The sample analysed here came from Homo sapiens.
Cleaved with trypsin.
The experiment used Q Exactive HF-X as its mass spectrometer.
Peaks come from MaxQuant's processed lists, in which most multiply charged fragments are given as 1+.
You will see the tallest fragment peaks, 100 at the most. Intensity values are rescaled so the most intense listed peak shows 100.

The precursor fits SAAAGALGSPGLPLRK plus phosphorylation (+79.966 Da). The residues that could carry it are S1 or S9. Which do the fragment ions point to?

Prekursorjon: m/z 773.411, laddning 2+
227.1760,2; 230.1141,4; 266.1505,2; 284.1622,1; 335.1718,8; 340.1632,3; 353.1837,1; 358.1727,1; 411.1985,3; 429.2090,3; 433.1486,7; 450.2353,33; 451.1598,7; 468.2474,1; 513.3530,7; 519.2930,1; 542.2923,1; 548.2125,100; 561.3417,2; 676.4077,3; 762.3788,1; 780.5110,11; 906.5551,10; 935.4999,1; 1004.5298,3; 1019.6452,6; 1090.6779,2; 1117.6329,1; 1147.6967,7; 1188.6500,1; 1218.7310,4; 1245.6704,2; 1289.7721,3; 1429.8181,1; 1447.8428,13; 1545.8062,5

Checked against b3 at 230.1141, b6 at 429.2090 and y9 at 1004.5298: S9 fits, no fit for S1. The modification is located at S9, i.e. SAAAGALGS[Phospho]PGLPLRK.

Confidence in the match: 99%
Annotated peaks: 230.1141 -> b3 | 340.1632 -> b5-H2O | 358.1727 -> b5 | 411.1985 -> b6-H2O | 429.2090 -> b6 | 513.3530 -> y4 | 542.2923 -> b7 | 780.5110 -> y7 | 906.5551 -> y9-H3PO4 | 935.4999 -> b12-H3PO4 | 1004.5298 -> y9 | 1019.6452 -> y10-H3PO4 | 1090.6779 -> y11-H3PO4 | 1147.6967 -> y12-H3PO4 | 1188.6500 -> y11 | 1218.7310 -> y13-H3PO4 | 1245.6704 -> y12 | 1289.7721 -> y14-H3PO4